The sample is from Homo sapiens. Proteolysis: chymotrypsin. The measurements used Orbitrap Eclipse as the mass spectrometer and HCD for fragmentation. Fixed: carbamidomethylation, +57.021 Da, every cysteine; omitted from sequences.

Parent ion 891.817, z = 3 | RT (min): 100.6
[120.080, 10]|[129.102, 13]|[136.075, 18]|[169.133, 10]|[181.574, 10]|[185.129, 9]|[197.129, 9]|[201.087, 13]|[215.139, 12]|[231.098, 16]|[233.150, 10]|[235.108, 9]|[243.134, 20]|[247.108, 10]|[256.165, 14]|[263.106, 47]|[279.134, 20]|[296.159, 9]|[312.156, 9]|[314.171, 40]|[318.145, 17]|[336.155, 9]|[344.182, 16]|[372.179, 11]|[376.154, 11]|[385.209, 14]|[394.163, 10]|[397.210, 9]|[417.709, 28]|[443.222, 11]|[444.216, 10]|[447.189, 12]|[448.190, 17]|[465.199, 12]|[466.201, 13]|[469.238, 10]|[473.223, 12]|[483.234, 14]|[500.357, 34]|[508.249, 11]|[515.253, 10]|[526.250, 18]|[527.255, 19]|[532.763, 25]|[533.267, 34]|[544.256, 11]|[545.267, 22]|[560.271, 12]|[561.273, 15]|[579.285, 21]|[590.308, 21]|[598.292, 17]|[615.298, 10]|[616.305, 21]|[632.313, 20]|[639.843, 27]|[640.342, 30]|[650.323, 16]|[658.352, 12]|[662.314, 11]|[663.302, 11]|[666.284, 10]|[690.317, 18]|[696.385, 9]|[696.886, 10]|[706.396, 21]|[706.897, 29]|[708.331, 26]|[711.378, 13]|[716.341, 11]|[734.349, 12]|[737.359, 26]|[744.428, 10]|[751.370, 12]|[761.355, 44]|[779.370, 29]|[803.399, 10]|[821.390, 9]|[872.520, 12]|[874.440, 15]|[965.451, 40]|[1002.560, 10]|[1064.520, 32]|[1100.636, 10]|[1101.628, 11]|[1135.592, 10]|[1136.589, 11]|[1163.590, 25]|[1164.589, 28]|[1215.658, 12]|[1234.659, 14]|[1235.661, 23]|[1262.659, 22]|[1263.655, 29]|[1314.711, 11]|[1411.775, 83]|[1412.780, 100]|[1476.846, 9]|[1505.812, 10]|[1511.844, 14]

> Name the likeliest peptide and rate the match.
RPEGPAEPMVVVPVDVEKEDVRIL
Confidence: 99%
Next best: n/a

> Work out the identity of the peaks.
312.16,internal PVD
314.17,internal VDV
417.71,b8^2
483.23,b9^2
500.36,y4
532.76,b10^2
533.27,b10^2 isotope
590.31,b6-18
706.40,y12^2
706.90,y12^2 isotope
737.36,b7
744.43,y6
872.52,y7
965.45,b9
1064.52,b10
1100.64,y9
1135.59,a11
1136.59,a11 isotope
1163.59,b11
1164.59,b11 isotope
1215.66,y10
1234.66,a12
1262.66,b12
1263.66,b12 isotope
1411.78,y12
1412.78,y12 isotope